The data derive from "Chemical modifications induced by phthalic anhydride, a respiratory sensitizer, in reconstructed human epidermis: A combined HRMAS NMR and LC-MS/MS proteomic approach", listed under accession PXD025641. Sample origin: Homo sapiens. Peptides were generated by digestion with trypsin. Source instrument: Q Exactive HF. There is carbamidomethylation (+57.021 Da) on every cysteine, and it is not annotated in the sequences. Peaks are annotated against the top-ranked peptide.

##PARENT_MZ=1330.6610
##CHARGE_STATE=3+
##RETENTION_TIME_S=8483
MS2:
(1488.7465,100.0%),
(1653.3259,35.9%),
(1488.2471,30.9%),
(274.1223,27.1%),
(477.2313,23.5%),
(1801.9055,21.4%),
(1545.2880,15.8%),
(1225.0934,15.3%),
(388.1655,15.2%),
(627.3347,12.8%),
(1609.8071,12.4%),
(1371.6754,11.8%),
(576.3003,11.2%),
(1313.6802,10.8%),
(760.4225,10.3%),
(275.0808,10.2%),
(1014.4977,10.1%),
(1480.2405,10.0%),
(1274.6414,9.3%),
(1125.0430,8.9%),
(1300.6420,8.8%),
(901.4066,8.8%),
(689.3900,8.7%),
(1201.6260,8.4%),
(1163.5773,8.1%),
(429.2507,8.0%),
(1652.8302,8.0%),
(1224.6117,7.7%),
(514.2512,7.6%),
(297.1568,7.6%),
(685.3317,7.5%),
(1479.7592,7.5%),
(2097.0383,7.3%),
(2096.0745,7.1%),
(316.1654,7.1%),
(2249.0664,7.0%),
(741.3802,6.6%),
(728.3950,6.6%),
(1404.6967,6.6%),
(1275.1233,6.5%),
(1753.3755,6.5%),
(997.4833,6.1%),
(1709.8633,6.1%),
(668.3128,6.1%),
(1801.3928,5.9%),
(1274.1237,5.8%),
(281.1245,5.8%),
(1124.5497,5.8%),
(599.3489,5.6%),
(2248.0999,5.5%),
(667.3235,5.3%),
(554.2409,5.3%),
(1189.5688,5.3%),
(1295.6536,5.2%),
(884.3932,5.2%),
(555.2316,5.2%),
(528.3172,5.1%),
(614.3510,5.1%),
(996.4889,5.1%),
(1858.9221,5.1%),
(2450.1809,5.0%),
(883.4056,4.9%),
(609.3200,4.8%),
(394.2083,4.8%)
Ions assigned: 477.2313: y4 | 576.3003: y5 +V | 689.3900: y6 +L | 760.4225: y7 +A | 1163.5773: y11 | 1300.6420: y12 +H | 1371.6754: y13 +A | 2249.0664: y22 | 1125.0430: y22(2+) | 1189.5688: y23(2+) +E | 1225.0934: y24(2+) +A | 1404.6967: y27(2+) +FLV | 1488.7465: y29(2+) +PA | 1545.2880: y30(2+) +L | 1609.8071: y31(2+) +E | 1653.3259: y32(2+) +S | 1709.8633: y33(2+) +L | 1753.3755: y34(2+) +S | 1801.9055: y35(2+) +P | 1858.9221: y36(2+) +N | 274.1223: b2 +LC | 388.1655: b3 +N | 685.3317: b6 +PSL | 901.4066: b8 +SE | 1014.4977: b9 +L | 1480.2405: y29-17(2+) | 554.2409: b5-18 | 555.2316: b5-17 | 667.3235: b6-18 | 668.3128: b6-17 | 883.4056: b8-18 | 884.3932: b8-17 | 996.4889: b9-18 | 997.4833: b9-17 | 275.0808: internal-CN | 316.1654: internal-PAF | 429.2507: internal-LPAF | 514.2512: internal-PSLSE | 528.3172: internal-PAFLV | 627.3347: internal-PSLSEL
Match: LCNPSLSELPAFLVAEGGLN(+0.98)SGFMIAHCTAAALVSENK (prob. 80%)